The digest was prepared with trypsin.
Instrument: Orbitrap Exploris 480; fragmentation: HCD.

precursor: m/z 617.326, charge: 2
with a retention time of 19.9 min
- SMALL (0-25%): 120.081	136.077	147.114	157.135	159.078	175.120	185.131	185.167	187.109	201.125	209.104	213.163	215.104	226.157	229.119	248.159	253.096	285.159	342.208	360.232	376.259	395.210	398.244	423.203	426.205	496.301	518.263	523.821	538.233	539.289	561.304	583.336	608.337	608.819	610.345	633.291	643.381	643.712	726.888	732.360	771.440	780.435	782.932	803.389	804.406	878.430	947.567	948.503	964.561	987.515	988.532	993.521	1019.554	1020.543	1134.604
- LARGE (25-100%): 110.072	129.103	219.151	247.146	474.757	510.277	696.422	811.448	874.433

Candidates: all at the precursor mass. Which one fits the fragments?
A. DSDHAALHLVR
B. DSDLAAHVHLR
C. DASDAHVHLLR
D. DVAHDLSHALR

Final answer: D, DVAHDLSHALR. Matched b and y ions stand at 1 for A, 1 for B, 1 for C and 12 for D.

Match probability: 0.99
Fragment annotation: y_8^2 at 474.757 | y_7 at 811.448 | y_9^2 at 510.277 | imm(H) at 110.072 | y_6 at 696.422 | y_8 at 948.503 | a_2 at 187.109 | y_5 at 583.336 | b_2 at 215.104 | y_1 at 175.120 | y_9 at 1019.554 | precursor-17^2 at 608.819 | b_5 at 538.233 | y_4 at 496.301 | b_4 at 423.203
Probable co-eluting peptide: VFIAAVDGGAGEK [z=2] - y_1 at 147.114 | b_2 at 247.146 | b_3 at 360.232 | y_6 at 518.263 | y_7 at 633.291 | y_8 at 732.360 | y_10 at 874.433 | y_11 at 987.515